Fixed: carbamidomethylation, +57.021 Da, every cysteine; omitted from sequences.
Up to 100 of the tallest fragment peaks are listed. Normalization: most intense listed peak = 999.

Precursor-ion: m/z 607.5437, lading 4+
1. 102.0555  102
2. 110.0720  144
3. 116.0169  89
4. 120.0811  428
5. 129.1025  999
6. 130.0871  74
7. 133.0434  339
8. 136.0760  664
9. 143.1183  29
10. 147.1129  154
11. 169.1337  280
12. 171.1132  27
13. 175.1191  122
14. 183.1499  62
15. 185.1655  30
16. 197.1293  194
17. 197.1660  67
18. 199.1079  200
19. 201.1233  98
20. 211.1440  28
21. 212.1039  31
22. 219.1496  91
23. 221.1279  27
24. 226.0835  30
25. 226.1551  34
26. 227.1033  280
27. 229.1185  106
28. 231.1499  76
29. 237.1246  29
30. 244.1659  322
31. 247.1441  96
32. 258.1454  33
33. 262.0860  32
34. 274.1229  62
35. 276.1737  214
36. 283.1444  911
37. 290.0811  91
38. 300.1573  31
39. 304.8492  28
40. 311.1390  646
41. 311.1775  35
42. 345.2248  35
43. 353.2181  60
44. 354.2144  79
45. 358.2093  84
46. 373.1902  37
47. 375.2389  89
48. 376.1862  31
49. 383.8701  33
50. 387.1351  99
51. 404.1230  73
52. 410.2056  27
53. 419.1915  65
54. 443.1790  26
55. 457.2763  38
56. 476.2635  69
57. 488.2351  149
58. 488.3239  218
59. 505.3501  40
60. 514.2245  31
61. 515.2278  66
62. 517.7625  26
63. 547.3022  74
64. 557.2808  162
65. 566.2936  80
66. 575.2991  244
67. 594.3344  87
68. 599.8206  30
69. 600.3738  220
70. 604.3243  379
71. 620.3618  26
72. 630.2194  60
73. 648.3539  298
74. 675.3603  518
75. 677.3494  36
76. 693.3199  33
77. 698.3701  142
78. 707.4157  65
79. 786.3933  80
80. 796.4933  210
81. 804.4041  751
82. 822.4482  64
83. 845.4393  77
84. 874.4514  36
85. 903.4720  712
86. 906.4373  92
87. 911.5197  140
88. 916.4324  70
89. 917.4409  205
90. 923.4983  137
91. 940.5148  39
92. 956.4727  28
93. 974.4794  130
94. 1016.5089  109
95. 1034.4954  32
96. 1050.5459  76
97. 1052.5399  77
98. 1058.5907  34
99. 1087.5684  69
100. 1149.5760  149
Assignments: 102.0555 immonium E | 110.0720 immonium H | 120.0811 immonium F | 129.1025 y1-H2O | 130.0871 y1-NH3 | 133.0434 immonium C(cam) | 147.1129 y1 | 226.1551 y2-H2O | 244.1659 y2 | 276.1737 b2 | 354.2144 y6^2+ | 358.2093 y3 | 373.1902 internal-VLC | 375.2389 b3 | 383.8701 y10^3+ | 387.1351 internal-CPE | 404.1230 internal-CEN | 443.1790 internal-PETD | 457.2763 y4 | 488.3239 b4 | 517.7625 y9-H2O^2+ | 566.2936 y10-H2O^2+ | 575.2991 y10^2+ | 594.3344 y5 | 620.3618 a5 | 630.2194 internal-PECEN | 648.3539 b5 | 693.3199 internal-PETDLH | 707.4157 y6 | 822.4482 y7 | 874.4514 b7 | 923.4983 y8 | 1052.5399 y9
Possible identities: {"KFVLCPECENPETDLHVNPK picked at isotope +1": "90%"}
PTMs: only the fixed ones
Molecular formula: C105H164N28O34S2
Monoisotopic mass: 2425.1406 Da
Matched intensity: 33%
Precursor neutral mass: 2426.146 Da (M+1 peak)
Residues whose order the peaks leave open: K1-F2, P6-E7, C8-N10

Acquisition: Organism of origin: Homo sapiens. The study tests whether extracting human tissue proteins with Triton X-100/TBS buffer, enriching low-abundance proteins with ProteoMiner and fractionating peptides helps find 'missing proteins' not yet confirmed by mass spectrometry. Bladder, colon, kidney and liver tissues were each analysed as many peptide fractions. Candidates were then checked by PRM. Experimental condition: material: liver tissue; method: LC-MS/MS, Q Exactive HF. Protein digestion was performed with trypsin. Fragmentation technique: HCD.